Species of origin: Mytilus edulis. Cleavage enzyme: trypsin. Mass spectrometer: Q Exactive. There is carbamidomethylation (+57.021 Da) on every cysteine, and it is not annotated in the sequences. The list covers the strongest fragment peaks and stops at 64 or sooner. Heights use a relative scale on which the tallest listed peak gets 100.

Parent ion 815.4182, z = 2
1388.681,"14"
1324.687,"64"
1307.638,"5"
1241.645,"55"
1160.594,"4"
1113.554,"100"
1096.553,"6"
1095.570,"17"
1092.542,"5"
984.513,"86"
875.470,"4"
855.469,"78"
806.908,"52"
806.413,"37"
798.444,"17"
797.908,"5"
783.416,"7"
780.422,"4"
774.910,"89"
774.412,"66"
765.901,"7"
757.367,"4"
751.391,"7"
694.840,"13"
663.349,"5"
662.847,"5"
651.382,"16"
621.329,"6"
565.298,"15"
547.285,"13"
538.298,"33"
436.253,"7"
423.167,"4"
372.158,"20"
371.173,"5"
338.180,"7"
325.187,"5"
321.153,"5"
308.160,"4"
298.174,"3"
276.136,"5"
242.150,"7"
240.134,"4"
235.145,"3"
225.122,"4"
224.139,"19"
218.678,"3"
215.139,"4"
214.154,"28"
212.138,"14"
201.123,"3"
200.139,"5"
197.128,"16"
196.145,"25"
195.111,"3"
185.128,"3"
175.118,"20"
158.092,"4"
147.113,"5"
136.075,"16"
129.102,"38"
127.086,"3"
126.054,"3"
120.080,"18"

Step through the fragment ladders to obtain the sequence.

The precursor ion at m/z 815.4182 carries charge 2+, so its neutral mass is 1628.822 Da.

y series, read from the C-terminus, starting from water plus a proton (19.018):
y1 175.118: +156.100 = R
y2 338.180: +163.062 = Y
y4 538.298: +200.118 = maybe L/I + S, or T + V; order not shown
y5 651.382: +113.084 = L/I
y6 798.444: +147.062 = F
y7 855.469: +57.025 = G
y8 984.513: +129.044 = E
y9 1113.554: +129.041 = E
y10 1241.645: +128.091 = K
y11 1388.681: +147.036 = M(+15.99)
Step from the last y ion to MH+: 241.15 = maybe L/I + Q; order not shown

b ladder from the N-terminus, baseline proton = 1.007:
b2 242.150: +241.143 = maybe L/I + Q; order not shown
b 1092.542: +850.392 = a gap, not read here

What the steps support is [241.143 Da]M(ox)KEEGFL[200.118 Da]YR; they leave the rest open. Leu and Ile weigh the same, so both are written L.

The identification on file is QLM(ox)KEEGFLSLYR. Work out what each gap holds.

QL accounts for the 241.143 gap (calc. 241.143).
SL accounts for the 200.118 gap (calc. 200.116).
Calculated mass 1628.823 Da; observed 1628.822 Da.

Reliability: 99%
Ion assignments: imm F = 120.08 | imm Y = 136.08 | y(1)-NH3 = 158.09 | y(1) = 175.12 | int LS = 201.12 | a(2) = 214.15 | b(2)-H2O = 224.14 | b(2)-NH3 = 225.12 | b(2) = 242.15 | int M(ox)K = 276.14 | y(2)-NH3 = 321.15 | b(3)-CH4SO = 325.19 | y(2) = 338.18 | b(3)-H2O = 371.17 | b(3)-NH3 = 372.16 | y(4) = 538.30 | y(10) 2+ = 621.33 | y(5) = 651.38 | y(11)-CH4SO 2+ = 662.85 | y(11)-CH4SO 2+ 13C = 663.35 | y(11) 2+ = 694.84 | y(12) 2+ = 751.39 | p-CH4SO 2+ = 783.42 | y(6) = 798.44 | p-H2O 2+ = 806.41 | p-NH3 2+ = 806.91 | y(7) = 855.47 | y(8) = 984.51 | b(9) = 1092.54 | y(9) = 1113.55 | y(10) = 1241.65 | y(11)-CH4SO = 1324.69 | y(11) = 1388.68